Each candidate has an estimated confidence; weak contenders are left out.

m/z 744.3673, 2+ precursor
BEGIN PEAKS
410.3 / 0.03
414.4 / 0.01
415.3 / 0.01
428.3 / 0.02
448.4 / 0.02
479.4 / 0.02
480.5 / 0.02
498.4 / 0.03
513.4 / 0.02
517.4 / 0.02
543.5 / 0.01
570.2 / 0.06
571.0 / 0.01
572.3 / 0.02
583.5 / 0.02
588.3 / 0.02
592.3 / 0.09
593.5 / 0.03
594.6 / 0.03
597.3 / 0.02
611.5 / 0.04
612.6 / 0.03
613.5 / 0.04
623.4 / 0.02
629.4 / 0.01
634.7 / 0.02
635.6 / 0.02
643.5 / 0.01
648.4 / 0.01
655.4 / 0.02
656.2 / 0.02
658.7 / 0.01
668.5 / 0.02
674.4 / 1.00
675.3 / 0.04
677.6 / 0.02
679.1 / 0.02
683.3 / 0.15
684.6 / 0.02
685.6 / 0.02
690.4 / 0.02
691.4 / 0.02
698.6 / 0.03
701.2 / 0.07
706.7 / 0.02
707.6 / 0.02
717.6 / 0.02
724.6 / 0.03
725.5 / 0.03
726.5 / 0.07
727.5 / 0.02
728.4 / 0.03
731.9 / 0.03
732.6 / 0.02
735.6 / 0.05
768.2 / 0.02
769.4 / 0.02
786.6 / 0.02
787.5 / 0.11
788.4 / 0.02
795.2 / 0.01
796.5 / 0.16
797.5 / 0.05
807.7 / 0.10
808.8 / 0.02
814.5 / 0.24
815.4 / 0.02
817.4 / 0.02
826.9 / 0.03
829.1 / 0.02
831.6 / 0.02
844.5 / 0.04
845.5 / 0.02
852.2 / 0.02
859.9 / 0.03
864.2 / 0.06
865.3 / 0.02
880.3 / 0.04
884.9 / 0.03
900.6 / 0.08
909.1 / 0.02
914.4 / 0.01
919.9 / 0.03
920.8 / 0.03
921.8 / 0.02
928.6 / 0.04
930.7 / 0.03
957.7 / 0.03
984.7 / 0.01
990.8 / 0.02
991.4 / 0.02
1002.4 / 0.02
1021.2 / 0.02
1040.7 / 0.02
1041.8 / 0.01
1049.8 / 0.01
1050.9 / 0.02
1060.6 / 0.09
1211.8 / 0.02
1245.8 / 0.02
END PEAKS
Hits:
* EIGQC(+57.02)LIPELC(+57.02)R (prob. 99%)
Elemental formula: C62H106N18O20S2
Precursor error: -4.8 ppm
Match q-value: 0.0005
Residues whose order the peaks leave open: E1-I2, G3-Q4, P8-E9, L10-R12
Fragment matches: 410.3 = b4-H2O | 448.4 = y3 | 623.4 = y10²⁺ | 674.4 = y5 | 675.3 = y5 iso1 | 683.3 = b6-H2O | 787.5 = y6 | 788.4 = y6 iso1 | 796.5 = b7-H2O | 814.5 = b7 | 815.4 = b7 iso1 | 900.6 = y7 | 1060.6 = y8

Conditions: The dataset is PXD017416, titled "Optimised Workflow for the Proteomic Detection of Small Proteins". Sample: Bacillus subtilis subsp. subtilis str. 168. Conditions of this sample: strain: 168 trp+; material: cells (intracellular proteins); extract: Arg-C digest; method: LTQ Orbitrap Elite, CID. MS/MS fragmentation: CID. Fragment m/z values are accurate only to about 0.5.